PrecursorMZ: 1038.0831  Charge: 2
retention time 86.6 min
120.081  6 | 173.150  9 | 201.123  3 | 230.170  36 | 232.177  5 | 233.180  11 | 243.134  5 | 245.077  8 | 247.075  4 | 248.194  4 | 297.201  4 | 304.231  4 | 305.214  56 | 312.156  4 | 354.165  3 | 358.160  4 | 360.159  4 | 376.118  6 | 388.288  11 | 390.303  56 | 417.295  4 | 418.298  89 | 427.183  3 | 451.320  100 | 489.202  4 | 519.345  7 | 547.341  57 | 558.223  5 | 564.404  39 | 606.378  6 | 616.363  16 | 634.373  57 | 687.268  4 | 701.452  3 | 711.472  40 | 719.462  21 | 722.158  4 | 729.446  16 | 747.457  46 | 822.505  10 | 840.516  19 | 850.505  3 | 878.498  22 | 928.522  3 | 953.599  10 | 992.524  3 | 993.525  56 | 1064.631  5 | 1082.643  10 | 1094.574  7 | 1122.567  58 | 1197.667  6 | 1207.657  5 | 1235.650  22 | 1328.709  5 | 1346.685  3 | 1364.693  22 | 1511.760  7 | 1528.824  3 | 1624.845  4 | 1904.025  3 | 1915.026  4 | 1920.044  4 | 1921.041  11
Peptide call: (tmtpro)-IESLMDEIEFLK(tmtpro) (confident, 99%)
PTMs: a TMTpro tag on the N-terminus and a TMTpro tag on K12
Chemical formula: C82[13C]14H157N15[15N]4O28S
Monoisotopic mass: 2074.1517 Da
Precursor error: -0.0 ppm
Bonds covered: 11 of 11
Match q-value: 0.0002
Taxon: Rattus norvegicus
Peaks accounted for: 451.32 y1, 418.30 b1, 1122.57 b7, 547.34 b2, 634.37 b3, 390.30 a1, 305.21 cleaved tag, 993.53 b6, 747.46 b4, 711.47 y3, 564.40 y2, 1235.65 b8, 1364.69 b9, 878.50 b5, 719.46 a4, 840.52 y4, 729.45 b4-H2O, 616.36 b3-H2O, 822.51 y4-H2O, 1082.64 y6, 953.60 y5, 245.08 internal-DE, 1511.76 b10, 519.35 a2, 1094.57 a7, 376.12 internal-MDE, 1197.67 y7, 606.38 a3, 120.08 Imm-F, 243.13 internal-EI, 1328.71 y8, 1207.66 a8, 1064.63 y6-H2O, 360.16 internal-LMD, 358.16 internal-DEI, 489.20 internal-LMDE, 247.08 internal-MD, 1624.85 b11, 850.51 a5, 1346.69 b9-H2O, 201.12 internal-SL, 1528.82 y10

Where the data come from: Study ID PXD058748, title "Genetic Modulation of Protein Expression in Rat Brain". Sample source (organism): Rattus norvegicus. Brain proteomes of two parental rat strains and 29 HXB/BXH recombinant inbred strains were profiled by TMT-based proteomics to map genetic regulation of protein expression. Runs are fractions of pooled TMT-labelled samples, so individual strains are mixed within each run. Recorded for this sample: material: whole brain. Digest: trypsin. Tandem mass spectra were obtained on Orbitrap Fusion by means of HCD fragmentation.